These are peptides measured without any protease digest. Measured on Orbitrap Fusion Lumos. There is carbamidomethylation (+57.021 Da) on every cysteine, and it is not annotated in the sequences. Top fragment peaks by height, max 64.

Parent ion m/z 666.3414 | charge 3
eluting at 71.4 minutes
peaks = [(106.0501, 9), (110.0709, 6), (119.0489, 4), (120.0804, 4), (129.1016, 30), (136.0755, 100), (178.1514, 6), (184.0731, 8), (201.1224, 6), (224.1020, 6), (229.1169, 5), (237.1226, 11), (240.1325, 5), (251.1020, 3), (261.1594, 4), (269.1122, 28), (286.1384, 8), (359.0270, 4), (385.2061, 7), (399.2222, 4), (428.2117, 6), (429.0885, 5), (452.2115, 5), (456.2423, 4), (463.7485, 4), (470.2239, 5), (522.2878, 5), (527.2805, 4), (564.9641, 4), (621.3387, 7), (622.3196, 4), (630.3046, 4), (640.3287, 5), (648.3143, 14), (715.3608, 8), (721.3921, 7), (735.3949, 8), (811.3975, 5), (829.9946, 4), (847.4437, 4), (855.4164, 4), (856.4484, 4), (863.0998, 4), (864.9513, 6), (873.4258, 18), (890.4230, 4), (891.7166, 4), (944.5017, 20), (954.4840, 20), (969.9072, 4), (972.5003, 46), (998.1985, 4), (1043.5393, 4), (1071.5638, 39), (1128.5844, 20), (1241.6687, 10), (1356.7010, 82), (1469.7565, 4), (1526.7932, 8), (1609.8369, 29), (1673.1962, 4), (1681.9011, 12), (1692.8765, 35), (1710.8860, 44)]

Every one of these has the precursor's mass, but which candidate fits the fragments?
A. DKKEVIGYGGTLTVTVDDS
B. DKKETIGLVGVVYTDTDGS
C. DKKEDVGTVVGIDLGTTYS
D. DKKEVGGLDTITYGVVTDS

Candidate C. Tally of matched b and y ions: 1 for A, 1 for B, 13 for C and 3 for D.

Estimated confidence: near certain
Assigned peaks: {"106.0501": "y1+", "136.0755": "imm Y", "201.1224": "int(TV)", "229.1169": "int(ID)", "251.1020": "y2-H2O+", "269.1122": "y2+", "286.1384": "int(GID)", "385.2061": "int(VGID)", "399.2222": "int(GIDL)", "428.2117": "b8-H2O++", "527.2805": "b10-H2O++", "621.3387": "b12++", "715.3608": "b6+", "735.3949": "b14++", "855.4164": "b8-H2O+", "856.4484": "b17-NH3++", "864.9513": "b17++", "873.4258": "b8+", "944.5017": "a9+", "954.4840": "b9-H2O+", "972.5003": "b9+", "1071.5638": "b10+", "1128.5844": "b11+", "1241.6687": "b12+", "1356.7010": "b13+", "1526.7932": "b15+", "1609.8369": "b16-H2O+", "1710.8860": "b17-H2O+"}